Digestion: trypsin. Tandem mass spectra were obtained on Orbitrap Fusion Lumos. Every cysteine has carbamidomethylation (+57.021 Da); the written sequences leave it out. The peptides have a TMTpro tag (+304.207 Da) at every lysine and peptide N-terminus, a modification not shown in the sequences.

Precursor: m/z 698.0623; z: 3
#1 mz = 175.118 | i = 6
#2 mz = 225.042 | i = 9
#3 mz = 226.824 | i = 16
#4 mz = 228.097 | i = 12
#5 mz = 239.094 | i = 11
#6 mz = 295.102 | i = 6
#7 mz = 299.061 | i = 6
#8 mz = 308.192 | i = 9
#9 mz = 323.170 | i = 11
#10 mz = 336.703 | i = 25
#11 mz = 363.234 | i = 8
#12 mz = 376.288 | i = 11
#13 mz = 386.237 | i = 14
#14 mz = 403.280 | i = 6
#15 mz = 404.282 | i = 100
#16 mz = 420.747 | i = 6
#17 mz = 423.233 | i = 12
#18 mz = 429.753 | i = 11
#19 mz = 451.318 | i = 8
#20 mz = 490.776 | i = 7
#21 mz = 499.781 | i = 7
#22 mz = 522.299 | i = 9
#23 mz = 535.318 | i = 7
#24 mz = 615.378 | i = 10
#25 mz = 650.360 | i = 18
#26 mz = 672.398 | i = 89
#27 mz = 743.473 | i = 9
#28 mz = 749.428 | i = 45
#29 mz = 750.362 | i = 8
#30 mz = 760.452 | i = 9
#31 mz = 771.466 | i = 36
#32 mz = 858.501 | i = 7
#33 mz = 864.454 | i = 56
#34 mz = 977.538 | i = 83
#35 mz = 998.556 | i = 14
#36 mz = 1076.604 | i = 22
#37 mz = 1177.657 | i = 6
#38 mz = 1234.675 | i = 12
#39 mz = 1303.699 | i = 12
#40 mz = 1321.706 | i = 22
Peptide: VPNGVSGTVIDVQVFTR [very high]
Calculated mass: 2091.1649 Da | Bonds covered: 14 of 16 | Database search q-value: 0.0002 | Observed mass: 2091.165 Da
Assigned peaks:
* 175.118 = y1
* 376.288 = a1
* 404.282 = b1
* 423.233 = y3
* 522.299 = y4
* 615.378 = b3
* 650.360 = y5
* 672.398 = b4
* 743.473 = a5
* 749.428 = y6
* 771.466 = b5
* 858.501 = b6
* 864.454 = y7
* 977.538 = y8
* 998.556 = b8-H2O
* 1076.604 = y9
* 1177.657 = y10
* 1234.675 = y11
* 1303.699 = y12-H2O
* 1321.706 = y12